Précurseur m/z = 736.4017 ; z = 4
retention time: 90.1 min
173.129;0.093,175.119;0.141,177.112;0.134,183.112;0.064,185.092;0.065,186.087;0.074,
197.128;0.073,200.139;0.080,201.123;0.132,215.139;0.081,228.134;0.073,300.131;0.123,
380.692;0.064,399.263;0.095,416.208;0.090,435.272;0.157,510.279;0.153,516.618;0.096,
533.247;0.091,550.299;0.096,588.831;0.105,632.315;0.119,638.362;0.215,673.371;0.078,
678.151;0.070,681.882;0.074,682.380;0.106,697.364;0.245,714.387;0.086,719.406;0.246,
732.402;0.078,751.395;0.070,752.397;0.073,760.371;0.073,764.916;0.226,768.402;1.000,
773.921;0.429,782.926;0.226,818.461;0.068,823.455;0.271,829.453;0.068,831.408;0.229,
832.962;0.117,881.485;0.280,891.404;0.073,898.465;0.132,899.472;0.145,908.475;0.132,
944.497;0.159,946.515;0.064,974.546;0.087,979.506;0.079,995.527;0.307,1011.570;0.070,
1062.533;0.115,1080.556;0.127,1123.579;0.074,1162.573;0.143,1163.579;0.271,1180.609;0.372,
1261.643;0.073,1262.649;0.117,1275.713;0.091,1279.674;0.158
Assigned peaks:
- 768.40: y6
- 773.92: b14-H2O^2+
- 1180.61: y10
- 995.53: y8
- 881.49: y7
- 823.46: b15-H2O^2+
- 1163.58: y10-NH3
- 697.36: y5
- 782.93: b14^2+
- 638.36: b11^2+
- 1279.67: y11
- 435.27: y3
- 175.12: y1
- 201.12: int. TV
- 300.13: int. GQN
- 1262.65: y11-NH3
- 682.38: b12^2+ isotope
- 588.83: b10^2+
- 550.30: y4
- 173.13: int. TV-CO
- 1275.71: b11
- 200.14: int. NI-CO
- 732.40: b13^2+
- 673.37: b12-NH3^2+
- 186.09: int. GQ
- 681.88: b12^2+
- 1123.58: y9
- 228.13: int. NI
- 183.11: int. TV-H2O
Peptide call: KQDLFRVFAAVSTTVVGQNIAFDFLR
Confidence: 99%
Runners-up: nothing close
Modifications: none
Molecular formula: C136H212N36O37
Monoisotopic mass: 2941.5814 Da
Precursor mass error: -1.3 ppm
Matched intensity: 59%
Species: Drosophila melanogaster
Probable co-eluting peptide: RNDFVQALVTYFNIEFTK/3 at m/z 735.72, with b4 533.25, b5 632.32, y6 751.40, b6 760.37, b7 831.41, y7 898.47, b8 944.50, y9 1162.57, y10 1261.64

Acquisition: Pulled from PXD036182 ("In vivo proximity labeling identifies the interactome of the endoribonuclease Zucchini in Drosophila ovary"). Sample: Drosophila melanogaster. Sample conditions: material: ovary; genotype: transgenic Zucchini-TurboID; treatment: bait: Zucchini-TurboID; extract: streptavidin-enriched biotinylated peptides. Cleaved with trypsin. Mass spectrometer Orbitrap Eclipse, fragmentation HCD.